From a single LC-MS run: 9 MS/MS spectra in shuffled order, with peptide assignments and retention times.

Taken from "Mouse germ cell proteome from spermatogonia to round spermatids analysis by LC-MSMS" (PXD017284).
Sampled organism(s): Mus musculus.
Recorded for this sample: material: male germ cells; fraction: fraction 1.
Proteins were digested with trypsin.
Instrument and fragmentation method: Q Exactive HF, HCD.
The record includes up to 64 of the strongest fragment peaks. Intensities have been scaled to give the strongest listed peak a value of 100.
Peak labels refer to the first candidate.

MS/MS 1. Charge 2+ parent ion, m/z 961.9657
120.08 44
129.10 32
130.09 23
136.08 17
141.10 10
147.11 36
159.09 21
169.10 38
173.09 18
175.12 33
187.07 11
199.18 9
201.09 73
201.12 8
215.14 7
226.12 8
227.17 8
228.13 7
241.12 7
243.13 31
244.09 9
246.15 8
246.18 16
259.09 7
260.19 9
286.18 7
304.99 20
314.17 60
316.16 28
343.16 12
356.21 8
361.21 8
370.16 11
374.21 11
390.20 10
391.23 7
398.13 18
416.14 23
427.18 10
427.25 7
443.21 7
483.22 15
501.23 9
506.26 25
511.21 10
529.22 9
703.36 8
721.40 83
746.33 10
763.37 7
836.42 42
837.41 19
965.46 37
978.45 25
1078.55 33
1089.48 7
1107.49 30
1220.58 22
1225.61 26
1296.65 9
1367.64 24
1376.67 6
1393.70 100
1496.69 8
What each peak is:
120.08	F immonium
129.10	y1-18
130.09	y1-17
147.11	y1
173.09	a2
201.09	b2
260.19	y2
286.18	a3
314.17	b3
356.21	internal-ELL
374.21	y3-17
390.20	internal-LEF
391.23	y3
427.25	b4
506.26	y4
703.36	b6
746.33	y6-17
763.37	y6
978.45	y8
1089.48	y9-18
1107.49	y9
1220.58	y10
1367.64	y11
1496.69	y12
Suggested sequence: AELLEFLESQQEN[Deamidated]MIK, very strong, 99%
RT (min): 81.8

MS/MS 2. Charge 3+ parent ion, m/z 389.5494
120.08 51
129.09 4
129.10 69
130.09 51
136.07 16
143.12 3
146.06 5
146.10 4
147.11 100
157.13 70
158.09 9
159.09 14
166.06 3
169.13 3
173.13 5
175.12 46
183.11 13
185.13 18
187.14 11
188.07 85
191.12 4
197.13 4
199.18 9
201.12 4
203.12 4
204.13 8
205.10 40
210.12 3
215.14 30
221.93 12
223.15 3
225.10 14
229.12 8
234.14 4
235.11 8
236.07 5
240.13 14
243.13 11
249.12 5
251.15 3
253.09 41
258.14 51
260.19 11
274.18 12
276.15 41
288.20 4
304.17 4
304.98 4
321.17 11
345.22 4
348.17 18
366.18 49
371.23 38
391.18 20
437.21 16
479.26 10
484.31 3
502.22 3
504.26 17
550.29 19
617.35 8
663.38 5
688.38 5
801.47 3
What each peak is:
129.10	y1-18
130.09	y1-17
147.11	y1
201.12	a2
229.12	b2
240.13	b4^2
258.14	y2-18
276.15	y2
348.17	b3-18
366.18	b3
391.18	y3
437.21	internal-DHLA
479.26	b4
504.26	y4
550.29	b5
617.35	y5
663.38	b6
688.38	y6
801.47	y7
Suggested sequence: IDHLALLN[Deamidated]EK, very strong, 99%
RT (min): 48.2

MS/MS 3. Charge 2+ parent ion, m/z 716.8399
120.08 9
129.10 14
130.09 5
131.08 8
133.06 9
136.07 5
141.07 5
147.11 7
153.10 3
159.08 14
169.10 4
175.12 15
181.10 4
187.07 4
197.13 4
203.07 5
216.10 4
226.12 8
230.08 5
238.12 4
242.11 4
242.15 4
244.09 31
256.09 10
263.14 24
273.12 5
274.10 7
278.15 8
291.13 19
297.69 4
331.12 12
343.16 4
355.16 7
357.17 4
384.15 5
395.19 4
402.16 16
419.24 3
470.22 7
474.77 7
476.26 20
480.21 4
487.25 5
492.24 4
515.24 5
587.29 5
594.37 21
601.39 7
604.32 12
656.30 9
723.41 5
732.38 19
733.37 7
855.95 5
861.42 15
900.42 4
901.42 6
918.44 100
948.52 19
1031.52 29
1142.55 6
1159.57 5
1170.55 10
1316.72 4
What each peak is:
120.08	F immonium
131.08	a2
141.07	b2-18
159.08	b2
187.07	internal-GE
203.07	internal-SD
216.10	internal-DQ-28
242.15	internal-QL
244.09	internal-DQ
256.09	b3-18
263.14	y2
274.10	b3
331.12	internal-SDQ
357.17	internal-DQL
384.15	b4-18
402.16	b4
419.24	y3
476.26	y4
487.25	a5
515.24	b5
587.29	y5-17
604.32	y5
732.38	y6
861.42	y7
900.42	y8-18
901.42	y8-17
918.44	y8
1031.52	y9
1142.55	y10-17
1159.57	y10
1170.55	b11
Suggested sequence: ASDQLGEQQGRPF, very strong, 99%
RT (min): 39.1

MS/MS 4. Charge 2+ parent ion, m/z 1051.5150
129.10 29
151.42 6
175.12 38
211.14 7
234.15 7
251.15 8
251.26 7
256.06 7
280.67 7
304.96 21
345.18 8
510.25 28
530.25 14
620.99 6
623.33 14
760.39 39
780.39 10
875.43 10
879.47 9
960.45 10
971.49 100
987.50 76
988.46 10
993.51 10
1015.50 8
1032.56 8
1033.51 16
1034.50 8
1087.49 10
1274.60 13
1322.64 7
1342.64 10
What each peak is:
129.10	y1-18
234.15	y2
345.18	y3-18
510.25	y4
530.25	b5
623.33	y5
760.39	y6
780.39	b7
875.43	y7
879.47	b8
993.51	b9
1322.64	y11
1342.64	b12
Suggested sequence: TANKDHLVNAYN[Deamidated]HLFESK, very strong, 99%
RT (min): 39.6

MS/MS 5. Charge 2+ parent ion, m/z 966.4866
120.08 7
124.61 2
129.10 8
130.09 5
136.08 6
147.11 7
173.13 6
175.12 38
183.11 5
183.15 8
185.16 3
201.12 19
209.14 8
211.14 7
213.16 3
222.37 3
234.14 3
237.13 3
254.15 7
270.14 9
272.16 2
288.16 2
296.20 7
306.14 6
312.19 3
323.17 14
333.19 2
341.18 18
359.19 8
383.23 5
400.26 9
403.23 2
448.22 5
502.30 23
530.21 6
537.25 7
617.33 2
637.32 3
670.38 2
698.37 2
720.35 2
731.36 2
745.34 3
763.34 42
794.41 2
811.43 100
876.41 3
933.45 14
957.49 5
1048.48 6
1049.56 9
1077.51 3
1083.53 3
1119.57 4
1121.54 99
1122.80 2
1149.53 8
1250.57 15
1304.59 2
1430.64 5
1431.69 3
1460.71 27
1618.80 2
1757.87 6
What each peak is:
129.10	y1-18
130.09	y1-17
147.11	y1
173.13	a2
183.11	b2-18
201.12	b2
234.14	y2
254.15	internal-LSA-18
270.14	internal-SLS-18
272.16	internal-LSA
288.16	internal-SLS
296.20	b3-18
312.19	internal-PLT
359.19	internal-SLSA
383.23	b4-18
530.21	internal-PESTD
537.25	y5
745.34	y7-18
763.34	y7
933.45	y9
957.49	precursor-18^2
1048.48	y10
1149.53	y11
1250.57	y12
1460.71	y14
Suggested sequence: LSLSAPLTTN[Deamidated]GLPESTDSK, very strong, 99%
RT (min): 65.5

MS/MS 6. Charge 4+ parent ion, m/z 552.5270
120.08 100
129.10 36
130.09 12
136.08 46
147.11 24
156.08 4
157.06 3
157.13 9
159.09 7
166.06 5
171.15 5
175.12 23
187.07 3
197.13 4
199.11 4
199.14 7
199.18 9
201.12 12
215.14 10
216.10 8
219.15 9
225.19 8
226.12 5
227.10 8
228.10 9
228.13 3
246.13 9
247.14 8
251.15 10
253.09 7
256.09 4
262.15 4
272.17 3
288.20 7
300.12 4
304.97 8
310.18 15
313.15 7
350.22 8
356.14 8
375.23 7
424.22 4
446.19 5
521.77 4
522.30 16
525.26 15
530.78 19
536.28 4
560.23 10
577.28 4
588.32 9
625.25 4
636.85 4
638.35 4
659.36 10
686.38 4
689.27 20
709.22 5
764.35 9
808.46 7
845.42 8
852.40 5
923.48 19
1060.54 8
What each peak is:
120.08	F immonium
129.10	y1-18
130.09	y1-17
136.08	Y immonium
147.11	y1
171.15	internal-VV-28
197.13	internal-IT-18
199.14	internal-VV
215.14	internal-IT
216.10	internal-TN
219.15	internal-FV-28
247.14	internal-FV
251.15	internal-IH
253.09	internal-HN[Deamidated]
310.18	y2
313.15	b3-18
350.22	internal-VIH
424.22	y3
446.19	b4
521.77	y9-18^2
525.26	y4
530.78	y9^2
560.23	b5
636.85	y11^2
638.35	y5
686.38	y12^2
689.27	b6
808.46	y7
923.48	y8
1060.54	y9
Suggested sequence: SDKDNEFVVIHN[Deamidated]GIITNYK, very strong, 98%
RT (min): 60.9

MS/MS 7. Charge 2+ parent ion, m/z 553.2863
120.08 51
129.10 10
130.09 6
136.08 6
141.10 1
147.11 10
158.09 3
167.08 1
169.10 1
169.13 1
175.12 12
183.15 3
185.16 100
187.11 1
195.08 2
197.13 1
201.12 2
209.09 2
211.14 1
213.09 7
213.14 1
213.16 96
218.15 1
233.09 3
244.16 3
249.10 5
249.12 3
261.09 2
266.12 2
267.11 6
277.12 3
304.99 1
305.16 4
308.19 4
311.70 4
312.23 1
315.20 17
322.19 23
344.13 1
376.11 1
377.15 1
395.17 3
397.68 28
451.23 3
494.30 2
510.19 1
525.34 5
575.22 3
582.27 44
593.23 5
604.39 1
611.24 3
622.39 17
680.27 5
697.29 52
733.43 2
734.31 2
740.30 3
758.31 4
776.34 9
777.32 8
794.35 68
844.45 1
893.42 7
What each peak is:
120.08	F immonium
158.09	y1-17
169.13	internal-VP-28
175.12	y1
185.16	a2
197.13	internal-VP
213.09	internal-PN[Deamidated]
213.16	b2
233.09	internal-ME-28
249.12	internal-EF-28
261.09	internal-ME
277.12	internal-EF
305.16	y2-17
312.23	b3
322.19	y2
344.13	internal-PN[Deamidated]M
376.11	internal-N[Deamidated]ME
397.68	y6^2
451.23	y3
582.27	y4
680.27	y5-17
697.29	y5
776.34	y6-18
777.32	y6-17
794.35	y6
893.42	y7
Suggested sequence: VIVPN[Deamidated]MEFR, very strong, 99%
RT (min): 57.5

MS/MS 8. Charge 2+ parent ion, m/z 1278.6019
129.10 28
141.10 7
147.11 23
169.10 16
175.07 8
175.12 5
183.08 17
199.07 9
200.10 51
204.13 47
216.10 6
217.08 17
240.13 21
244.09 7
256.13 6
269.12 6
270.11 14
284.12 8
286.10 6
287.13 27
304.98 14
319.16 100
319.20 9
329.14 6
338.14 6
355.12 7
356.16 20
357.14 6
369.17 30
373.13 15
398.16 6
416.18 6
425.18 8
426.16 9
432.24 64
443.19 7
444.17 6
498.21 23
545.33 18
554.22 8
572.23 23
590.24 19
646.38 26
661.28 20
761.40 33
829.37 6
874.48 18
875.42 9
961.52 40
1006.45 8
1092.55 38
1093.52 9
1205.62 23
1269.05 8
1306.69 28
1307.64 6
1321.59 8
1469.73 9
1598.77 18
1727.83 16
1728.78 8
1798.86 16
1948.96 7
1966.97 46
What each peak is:
129.10	y1-18
141.10	internal-PA-28
147.11	y1
169.10	internal-PA
175.07	internal-SS
183.08	b2-17
199.07	internal-SE-18
200.10	b2
204.13	y2
216.10	internal-QS
217.08	internal-SE
240.13	internal-PAA
269.12	b3-18
270.11	b3-17
287.13	b3
319.16	y3
356.16	b4-18
357.14	b4-17
369.17	internal-EPAA
432.24	y4
443.19	b5-18
444.17	b5-17
498.21	internal-PAAEE
545.33	y5
572.23	b6-18
590.24	b6
646.38	y6
661.28	internal-PAAEEY
761.40	y7
829.37	b9
874.48	y8
961.52	y9
1092.55	y10
1205.62	y11
1306.69	y12
1469.73	y13
1598.77	y14
1727.83	y15
1798.86	y16
1948.96	y18-18
1966.97	y18
Suggested sequence: AQSSSEPAAEEYTLMSIDTIIN[Deamidated]GK, very strong, 99%
RT (min): 81.9

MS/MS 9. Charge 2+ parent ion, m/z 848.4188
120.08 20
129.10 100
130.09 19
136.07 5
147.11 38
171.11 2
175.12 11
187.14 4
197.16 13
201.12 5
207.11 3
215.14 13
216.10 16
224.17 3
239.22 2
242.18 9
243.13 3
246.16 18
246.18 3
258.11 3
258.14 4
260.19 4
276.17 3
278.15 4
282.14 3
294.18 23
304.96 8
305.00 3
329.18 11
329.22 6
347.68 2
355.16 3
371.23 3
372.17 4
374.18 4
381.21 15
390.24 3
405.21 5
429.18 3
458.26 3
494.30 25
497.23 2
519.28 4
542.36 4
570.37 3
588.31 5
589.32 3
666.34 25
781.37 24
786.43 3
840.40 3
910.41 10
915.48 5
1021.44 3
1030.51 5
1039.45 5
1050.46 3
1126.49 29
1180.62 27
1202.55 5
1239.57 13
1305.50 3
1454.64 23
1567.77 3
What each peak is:
120.08	F immonium
129.10	y1-18
130.09	y1-17
147.11	y1
201.12	internal-IS
216.10	internal-SQ
224.17	b2-18
242.18	b2
276.17	y2-18
294.18	y2
329.18	internal-ISQ
329.22	b3
381.21	y3
494.30	y4
542.36	a5
570.37	b5
666.34	y6
781.37	y7
786.43	b7
910.41	y8
915.48	b8
1021.44	y9-18
1030.51	b9
1039.45	y9
1126.49	y10
1202.55	b11
1239.57	y11
1454.64	y13
Suggested sequence: KISQLSEEN[Deamidated]GDLSFK, very strong, 99%
RT (min): 46.1